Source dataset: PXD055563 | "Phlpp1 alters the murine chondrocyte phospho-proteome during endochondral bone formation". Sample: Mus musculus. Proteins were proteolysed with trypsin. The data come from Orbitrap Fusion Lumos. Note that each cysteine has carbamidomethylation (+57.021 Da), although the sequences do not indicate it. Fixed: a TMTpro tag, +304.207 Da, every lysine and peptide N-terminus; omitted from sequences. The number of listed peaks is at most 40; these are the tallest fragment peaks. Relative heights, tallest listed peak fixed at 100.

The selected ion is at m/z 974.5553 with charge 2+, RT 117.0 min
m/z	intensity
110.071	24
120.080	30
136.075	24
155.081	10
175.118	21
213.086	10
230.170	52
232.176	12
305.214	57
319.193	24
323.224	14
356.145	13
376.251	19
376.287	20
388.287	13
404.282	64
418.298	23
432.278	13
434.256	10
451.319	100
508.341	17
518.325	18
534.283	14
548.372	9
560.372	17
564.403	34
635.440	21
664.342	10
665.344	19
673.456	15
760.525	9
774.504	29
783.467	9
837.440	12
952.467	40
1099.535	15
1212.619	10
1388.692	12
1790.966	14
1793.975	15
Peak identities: {"y1": 451.32, "y2": 564.40, "y3": 635.44, "b1": 404.28, "b2": 518.33, "b5": 837.44, "b6": 952.47, "b7": 1099.54, "b8": 1212.62, "a1": 376.29, "imm. F": 120.08, "whole tag": 305.21}
Top hit: VNFGDDFLTALK
Assignment confidence: 0.99
Close rivals: nothing close
PTMs: only the fixed ones
Calculated mass: 1947.0963 Da
Mass error: -0.1 ppm
Share of listed intensity explained: 47%
Bond coverage: 9 of 11
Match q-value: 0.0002
Protein's organism: Mus musculus
Measured neutral mass: 1947.096 Da